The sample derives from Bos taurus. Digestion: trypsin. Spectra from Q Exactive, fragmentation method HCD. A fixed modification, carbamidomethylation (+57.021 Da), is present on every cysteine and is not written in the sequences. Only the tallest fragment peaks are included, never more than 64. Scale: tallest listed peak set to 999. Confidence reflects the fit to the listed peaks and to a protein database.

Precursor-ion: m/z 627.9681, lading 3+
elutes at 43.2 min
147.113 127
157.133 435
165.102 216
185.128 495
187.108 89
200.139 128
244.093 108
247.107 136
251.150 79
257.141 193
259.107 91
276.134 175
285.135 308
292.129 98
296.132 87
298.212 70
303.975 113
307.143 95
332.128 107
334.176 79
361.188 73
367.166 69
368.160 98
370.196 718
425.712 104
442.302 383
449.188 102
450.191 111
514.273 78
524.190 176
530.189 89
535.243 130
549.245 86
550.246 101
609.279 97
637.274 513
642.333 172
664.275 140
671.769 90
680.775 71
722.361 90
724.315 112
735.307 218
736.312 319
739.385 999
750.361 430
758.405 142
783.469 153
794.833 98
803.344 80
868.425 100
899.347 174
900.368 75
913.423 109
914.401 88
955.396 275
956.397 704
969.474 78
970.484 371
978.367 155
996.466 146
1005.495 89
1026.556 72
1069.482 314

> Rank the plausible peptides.
(-17.03)-QHM(+15.99)QLLYTEPGATHTR
Match probability: 0.99

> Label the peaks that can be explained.
m/z 514.273: y(4)+
m/z 642.333: y(6)+
m/z 739.385: y(7)+
m/z 370.196: y(7)++
m/z 868.425: y(8)+
m/z 969.474: y(9)+
m/z 524.190: b(4)+
m/z 637.274: b(5)+
m/z 750.361: b(6)+
m/z 913.423: b(7)+
m/z 722.361: y(7)-NH3+
m/z 361.188: y(7)-H2O++
m/z 425.712: y(8)-H2O++
m/z 367.166: b(6)-NH3++
m/z 996.466: b(8)-H2O+
m/z 609.279: a(5)+
Looks chimeric with: ALLGYADNQCK, 2+, precursor 626.80. Ions: y(1)+ 147.113, b(2)+ 185.128, b(3)+ 298.212, y(2)+ 307.143, y(4)+ 549.245, y(5)+ 664.275, y(6)+ 735.307, y(8)+ 955.396